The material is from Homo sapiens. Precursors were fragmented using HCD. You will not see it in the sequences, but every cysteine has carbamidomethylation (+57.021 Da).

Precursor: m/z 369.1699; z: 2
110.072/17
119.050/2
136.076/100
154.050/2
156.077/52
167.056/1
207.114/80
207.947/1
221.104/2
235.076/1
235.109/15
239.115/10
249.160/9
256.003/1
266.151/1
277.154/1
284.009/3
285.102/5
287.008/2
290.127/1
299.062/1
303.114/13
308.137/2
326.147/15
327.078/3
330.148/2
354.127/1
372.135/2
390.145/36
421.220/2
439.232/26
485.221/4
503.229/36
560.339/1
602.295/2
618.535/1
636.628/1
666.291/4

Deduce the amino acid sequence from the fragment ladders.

In neutral form, the 2+ precursor at m/z 369.1699 has a mass of 736.325 Da.

Start at 19.018 (water plus a proton) and follow the y series from the C-terminus:
y1 156.077: +137.059 = H
y2 303.114: +147.037 = M(+15.99)
y3 390.145: +87.031 = S
y4 503.229: +113.084 = L/I
y5 666.291: +163.062 = Y
How far from the last y ion to MH+? 71.04 = A

Matched to AYISM(+15.99)H, 736.321 Da calc. Caveat: nothing in these steps tells L from I.

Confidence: confident, 99%
Peak labels:
110.07 H immonium
136.08 Y immonium
156.08 y1
207.11 a2
235.08 int. SM(+15.99)
235.11 b2
239.12 y2-CH4SO
249.16 int. YI-CO
277.15 int. YI
285.10 y2-H2O
303.11 y2
326.15 y3-CH4SO
372.14 y3-H2O
390.15 y3
439.23 y4-CH4SO
485.22 y4-H2O
503.23 y4
602.30 y5-CH4SO
666.29 y5